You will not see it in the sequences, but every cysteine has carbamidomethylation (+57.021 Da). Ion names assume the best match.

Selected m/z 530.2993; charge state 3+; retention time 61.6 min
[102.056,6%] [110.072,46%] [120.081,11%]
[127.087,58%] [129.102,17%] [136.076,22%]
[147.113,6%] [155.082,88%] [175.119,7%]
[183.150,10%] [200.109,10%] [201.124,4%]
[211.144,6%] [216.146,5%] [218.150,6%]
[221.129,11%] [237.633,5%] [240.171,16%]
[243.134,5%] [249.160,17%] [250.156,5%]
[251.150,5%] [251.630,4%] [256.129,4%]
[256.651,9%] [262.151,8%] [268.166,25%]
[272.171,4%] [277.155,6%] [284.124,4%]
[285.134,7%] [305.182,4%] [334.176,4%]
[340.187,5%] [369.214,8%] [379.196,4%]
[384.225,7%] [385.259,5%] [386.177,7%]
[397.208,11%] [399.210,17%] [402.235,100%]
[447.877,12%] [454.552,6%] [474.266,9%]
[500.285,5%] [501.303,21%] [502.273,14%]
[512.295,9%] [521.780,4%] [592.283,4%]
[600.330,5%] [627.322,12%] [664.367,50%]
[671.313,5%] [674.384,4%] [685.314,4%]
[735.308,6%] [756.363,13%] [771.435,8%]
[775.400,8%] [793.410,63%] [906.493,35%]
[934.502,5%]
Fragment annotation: [(175.119, "y1 +R"), (474.266, "y4 +GLE"), (674.384, "y6 +SL"), (771.435, "y7 +P"), (934.502, "y8 +Y"), (600.330, "y10++ +HK"), (277.155, "b2 +YI"), (249.160, "a2"), (102.056, "immonium E"), (110.072, "immonium H"), (136.076, "immonium Y")]
Candidates:
1. YIIHKYPSLGLER | probable, 90%
Matched intensity: 15%
Cleavages seen: 7 of 12
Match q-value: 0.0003
Protein match: Heterochromatin protein 1-binding protein 3 (Hp1bp3, Q3TEA8)
Residues: 188-200
Order not shown by the fragments: Y1-I2, H4-K5, S8-L9, G10-E12
Another precursor seems to contribute: GPLEYVPSAK, 2+, precursor 530.79. Ions: y1 147.113, b2 155.082, y2 218.150, b3 268.166, y3 305.182, b4 397.208, y4 402.235, y5 501.303, y6 664.367, y7 793.410, y8 906.493

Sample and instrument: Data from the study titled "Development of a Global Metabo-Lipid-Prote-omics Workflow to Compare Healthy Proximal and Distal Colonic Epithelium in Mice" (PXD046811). Origin (species): Mus musculus. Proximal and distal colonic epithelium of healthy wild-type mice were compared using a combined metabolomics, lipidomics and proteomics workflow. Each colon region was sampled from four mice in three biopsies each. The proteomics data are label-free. Proteins were digested with trypsin. For these measurements the instrument was Q Exactive HF-X and fragmentation was done by HCD.